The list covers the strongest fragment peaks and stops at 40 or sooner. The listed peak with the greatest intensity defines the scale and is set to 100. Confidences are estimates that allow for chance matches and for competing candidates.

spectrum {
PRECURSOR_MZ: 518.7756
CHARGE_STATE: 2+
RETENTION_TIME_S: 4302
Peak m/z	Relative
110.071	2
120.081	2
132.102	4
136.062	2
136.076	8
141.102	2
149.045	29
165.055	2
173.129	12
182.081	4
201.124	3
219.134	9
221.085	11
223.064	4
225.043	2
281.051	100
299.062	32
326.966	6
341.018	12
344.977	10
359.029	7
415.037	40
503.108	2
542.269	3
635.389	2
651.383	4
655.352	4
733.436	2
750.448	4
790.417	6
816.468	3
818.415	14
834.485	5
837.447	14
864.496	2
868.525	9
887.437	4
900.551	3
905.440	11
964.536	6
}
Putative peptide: DGNVRLYSI
Confidence in the match: 0.99
Calculated mass: 1035.5349 Da
Precursor error: +1.7 ppm
Explained intensity: 19%
Protein match: WD repeat-containing protein 1 (WDR1, O75083)
Residues: 466-474
Protein's organism: Homo sapiens
Residues whose order the peaks leave open: D1-G2
Interpreted peaks: 132.102 (y1 +I) | 219.134 (y2 +S) | 651.383 (y5 +RLY) | 750.448 (y6 +V) | 864.496 (y7 +N) | 542.269 (b5) | 655.352 (b6 +L) | 818.415 (b7 +Y) | 905.440 (b8 +S) | 201.124 (y2-H2O) | 887.437 (b8-H2O) | 790.417 (a7) | 136.076 (imm Y)

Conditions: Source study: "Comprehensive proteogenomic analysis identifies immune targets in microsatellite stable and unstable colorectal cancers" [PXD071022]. The sample analysed here came from Homo sapiens. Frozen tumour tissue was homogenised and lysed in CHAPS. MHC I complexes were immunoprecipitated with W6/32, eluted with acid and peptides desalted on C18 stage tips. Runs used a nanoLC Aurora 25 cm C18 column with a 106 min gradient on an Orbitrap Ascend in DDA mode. The sample: material: primary tumor tissue (colon); clinical group: colorectal adenocarcinoma; extract: HLA class I peptides (W6/32 immunoprecipitation). Proteolytic digestion was not part of the sample preparation. The instrument used was Orbitrap Ascend.